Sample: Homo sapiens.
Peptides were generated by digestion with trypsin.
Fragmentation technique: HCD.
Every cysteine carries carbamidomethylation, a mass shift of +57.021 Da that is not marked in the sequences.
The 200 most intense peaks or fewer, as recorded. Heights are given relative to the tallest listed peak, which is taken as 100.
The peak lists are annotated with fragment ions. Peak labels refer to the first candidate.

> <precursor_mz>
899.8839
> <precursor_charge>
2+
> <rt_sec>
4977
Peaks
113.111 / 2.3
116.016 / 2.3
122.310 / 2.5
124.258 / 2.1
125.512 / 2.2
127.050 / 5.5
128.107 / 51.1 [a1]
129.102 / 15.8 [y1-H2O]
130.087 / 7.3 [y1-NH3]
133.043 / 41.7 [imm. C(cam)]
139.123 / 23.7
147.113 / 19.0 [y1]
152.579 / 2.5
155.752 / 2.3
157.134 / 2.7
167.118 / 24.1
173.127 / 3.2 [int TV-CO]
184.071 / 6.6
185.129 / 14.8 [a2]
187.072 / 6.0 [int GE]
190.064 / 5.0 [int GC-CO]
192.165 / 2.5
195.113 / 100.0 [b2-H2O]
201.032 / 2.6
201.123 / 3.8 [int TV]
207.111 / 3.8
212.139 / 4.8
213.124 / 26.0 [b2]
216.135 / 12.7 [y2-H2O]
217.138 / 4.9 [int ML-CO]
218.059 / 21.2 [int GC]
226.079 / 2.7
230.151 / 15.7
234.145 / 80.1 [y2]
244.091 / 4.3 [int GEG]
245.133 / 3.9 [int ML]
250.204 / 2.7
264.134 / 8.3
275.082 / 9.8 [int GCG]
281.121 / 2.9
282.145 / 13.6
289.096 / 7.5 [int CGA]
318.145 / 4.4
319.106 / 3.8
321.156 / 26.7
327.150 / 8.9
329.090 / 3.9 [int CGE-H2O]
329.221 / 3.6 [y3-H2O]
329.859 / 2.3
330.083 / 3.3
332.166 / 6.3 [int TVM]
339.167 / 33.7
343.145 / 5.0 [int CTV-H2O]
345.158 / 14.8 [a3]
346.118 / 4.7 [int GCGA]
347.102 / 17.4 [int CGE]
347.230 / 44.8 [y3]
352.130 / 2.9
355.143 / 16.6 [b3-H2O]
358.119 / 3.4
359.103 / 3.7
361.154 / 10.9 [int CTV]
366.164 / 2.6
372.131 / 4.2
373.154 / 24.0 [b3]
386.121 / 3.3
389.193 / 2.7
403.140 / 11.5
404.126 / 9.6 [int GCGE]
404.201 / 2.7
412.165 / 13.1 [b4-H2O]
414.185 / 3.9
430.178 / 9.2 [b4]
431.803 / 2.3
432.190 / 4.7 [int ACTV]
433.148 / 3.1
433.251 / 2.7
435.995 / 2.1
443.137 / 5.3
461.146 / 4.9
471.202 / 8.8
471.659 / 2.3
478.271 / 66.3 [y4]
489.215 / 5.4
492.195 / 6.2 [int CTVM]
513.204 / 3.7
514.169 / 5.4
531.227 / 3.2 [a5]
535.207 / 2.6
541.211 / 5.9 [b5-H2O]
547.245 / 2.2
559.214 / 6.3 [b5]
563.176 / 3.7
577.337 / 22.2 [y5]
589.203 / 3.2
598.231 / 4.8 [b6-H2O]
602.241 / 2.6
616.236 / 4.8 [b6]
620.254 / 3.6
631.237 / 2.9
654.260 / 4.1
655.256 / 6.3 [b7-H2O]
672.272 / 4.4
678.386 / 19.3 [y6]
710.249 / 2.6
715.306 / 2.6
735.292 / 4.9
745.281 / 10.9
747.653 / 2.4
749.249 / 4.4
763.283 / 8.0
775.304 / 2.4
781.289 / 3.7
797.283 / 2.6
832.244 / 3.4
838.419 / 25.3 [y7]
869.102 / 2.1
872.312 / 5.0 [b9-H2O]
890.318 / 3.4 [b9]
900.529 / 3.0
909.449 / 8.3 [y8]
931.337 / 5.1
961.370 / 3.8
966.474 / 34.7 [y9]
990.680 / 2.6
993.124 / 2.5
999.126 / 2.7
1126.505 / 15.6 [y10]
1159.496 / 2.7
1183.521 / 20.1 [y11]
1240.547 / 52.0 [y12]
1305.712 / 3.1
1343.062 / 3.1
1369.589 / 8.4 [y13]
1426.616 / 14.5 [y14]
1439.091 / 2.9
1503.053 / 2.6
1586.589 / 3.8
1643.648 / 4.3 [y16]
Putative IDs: {"(+42.01)-LGCGEGGCGACTVMLSK": "99%"}
Theoretical neutral mass: 1797.7518 Da
Error: +0.8 ppm
Backbone bonds with an ion: 16 of 16
From protein: Xanthine dehydrogenase/oxidase (XDH, P47989)
Position in protein: 41-57
Species: Homo sapiens
Residues the ladder does not order: none